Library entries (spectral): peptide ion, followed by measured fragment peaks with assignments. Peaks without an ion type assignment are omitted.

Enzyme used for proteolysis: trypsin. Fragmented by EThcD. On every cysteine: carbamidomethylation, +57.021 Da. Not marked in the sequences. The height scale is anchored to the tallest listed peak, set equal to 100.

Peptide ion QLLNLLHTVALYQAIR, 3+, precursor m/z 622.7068
(159.0999, 46.12) "z1"
(175.1186, 86.41) "y1"
(471.2797, 36.94) "z4"
(486.3028, 22.71) "c4"
(616.6993, 52.37) "prec-18(3+)"
(617.0328, 84.47) "prec-17(3+)"
(634.3430, 25.50) "z5"
(650.3625, 18.31) "y5"
(747.4278, 18.97) "z6"
(789.9490, 21.00) "b14(2+)"
(849.5297, 18.35) "c7"
(1034.5979, 50.74) "y9"
(1120.6807, 26.81) "c10"
(1216.7363, 66.96) "b11"
(1233.7671, 39.19) "c11"
(1381.8049, 21.68) "z12"
(1396.8286, 100.00) "c12"
(1496.8525, 28.24) "z13+1"
(1524.8866, 29.97) "c13"
(1709.0056, 80.36) "c15"
Match probability: 99%

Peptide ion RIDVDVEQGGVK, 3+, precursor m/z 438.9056
(349.6946, 61.18) "b6(2+)"
(358.7003, 41.44) "y7(2+)"
(360.2235, 76.43) "y4"
(402.2461, 34.28) "c3"
(432.9026, 31.35) "prec-18(3+)"
(484.2882, 33.22) "b4"
(488.2822, 45.94) "y5"
(599.3149, 100.00) "b5"
(601.3061, 53.86) "z6"
(617.3250, 65.62) "y6"
(698.3818, 47.15) "b6"
(715.4070, 41.47) "c6"
(844.4529, 59.21) "c7"
(914.4681, 45.28) "z9"
(1029.5238, 51.49) "c9"
(1086.5500, 33.42) "c10"
Match probability: 99%